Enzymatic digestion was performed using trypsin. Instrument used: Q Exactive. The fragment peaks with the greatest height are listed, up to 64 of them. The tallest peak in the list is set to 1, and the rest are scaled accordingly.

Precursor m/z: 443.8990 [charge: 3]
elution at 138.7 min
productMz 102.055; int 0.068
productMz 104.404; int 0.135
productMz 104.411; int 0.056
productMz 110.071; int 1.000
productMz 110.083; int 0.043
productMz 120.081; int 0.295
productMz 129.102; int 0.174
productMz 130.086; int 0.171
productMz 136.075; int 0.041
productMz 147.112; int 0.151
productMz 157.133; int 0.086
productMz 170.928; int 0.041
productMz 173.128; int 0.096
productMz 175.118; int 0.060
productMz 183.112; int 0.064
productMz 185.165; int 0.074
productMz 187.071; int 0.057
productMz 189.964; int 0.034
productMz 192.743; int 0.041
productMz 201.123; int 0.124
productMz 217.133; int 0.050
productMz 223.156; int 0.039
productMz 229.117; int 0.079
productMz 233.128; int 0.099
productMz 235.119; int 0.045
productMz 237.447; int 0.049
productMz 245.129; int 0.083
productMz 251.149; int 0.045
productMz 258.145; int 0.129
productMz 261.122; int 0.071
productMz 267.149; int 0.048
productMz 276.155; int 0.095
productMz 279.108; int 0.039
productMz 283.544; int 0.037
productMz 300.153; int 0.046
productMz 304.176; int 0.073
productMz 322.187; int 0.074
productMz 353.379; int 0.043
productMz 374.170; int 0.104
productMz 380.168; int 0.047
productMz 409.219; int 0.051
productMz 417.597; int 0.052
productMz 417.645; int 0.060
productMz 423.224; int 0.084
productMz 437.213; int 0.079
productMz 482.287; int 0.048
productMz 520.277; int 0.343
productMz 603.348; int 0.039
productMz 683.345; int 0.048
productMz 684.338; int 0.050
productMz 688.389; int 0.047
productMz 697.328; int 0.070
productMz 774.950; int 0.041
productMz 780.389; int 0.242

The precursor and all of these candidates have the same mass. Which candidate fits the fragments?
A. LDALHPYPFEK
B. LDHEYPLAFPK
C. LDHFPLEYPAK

A, sequence LDALHPYPFEK. Ion matches (b and y): 8 for A, 2 for B and 3 for C.

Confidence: firm, 99%
Ion assignments:
102.055  Imm-E
110.071  Imm-H
120.081  Imm-F
129.102  y(1)-H2O
130.086  y(1)-NH3
136.075  Imm-Y
147.112  y(1)
187.071  int. DA
201.123  a(2)
217.133  int. PF-CO
223.156  int. LH-CO
229.117  b(2)
233.128  int. PY-CO
235.119  int. HP
245.129  int. PF
251.149  int. LH
258.145  y(2)-H2O
261.122  int. PY
276.155  y(2)
300.153  b(3)
322.187  int. ALH
374.170  int. PFE
423.224  y(3)
437.213  int. DALH
520.277  y(4)
683.345  y(5)
780.389  y(6)